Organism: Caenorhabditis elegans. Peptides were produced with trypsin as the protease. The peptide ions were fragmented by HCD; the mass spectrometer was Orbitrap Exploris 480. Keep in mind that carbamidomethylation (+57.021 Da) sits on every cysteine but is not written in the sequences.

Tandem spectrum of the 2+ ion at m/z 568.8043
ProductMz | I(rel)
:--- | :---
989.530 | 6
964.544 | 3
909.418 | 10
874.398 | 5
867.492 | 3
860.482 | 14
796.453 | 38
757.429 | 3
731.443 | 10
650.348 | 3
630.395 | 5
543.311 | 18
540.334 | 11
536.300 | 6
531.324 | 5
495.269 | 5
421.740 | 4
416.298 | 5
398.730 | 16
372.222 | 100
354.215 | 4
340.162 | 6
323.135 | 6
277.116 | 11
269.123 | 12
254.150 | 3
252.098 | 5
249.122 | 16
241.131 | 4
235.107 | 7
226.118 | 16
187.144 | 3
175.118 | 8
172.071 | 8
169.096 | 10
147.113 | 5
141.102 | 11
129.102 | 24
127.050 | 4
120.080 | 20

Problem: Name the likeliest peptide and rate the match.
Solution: FEETVDKLR (0.90)

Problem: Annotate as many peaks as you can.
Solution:
175.118 → y1
416.298 → y3
531.324 → y4
630.395 → y5
731.443 → y6
860.482 → y7
989.530 → y8
495.269 → y8^2
277.116 → b2
421.740 → y7-18^2
249.122 → a2
120.080 → imm(F)

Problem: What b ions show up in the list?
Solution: b2.

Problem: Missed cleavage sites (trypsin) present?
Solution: 1: after K7.

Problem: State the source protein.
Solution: Spindle apparatus protein lin-5 (lin-5, P45970), residues 426 to 434.

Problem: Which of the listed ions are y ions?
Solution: y1, y3, y4, y5, y6, y7 and y8.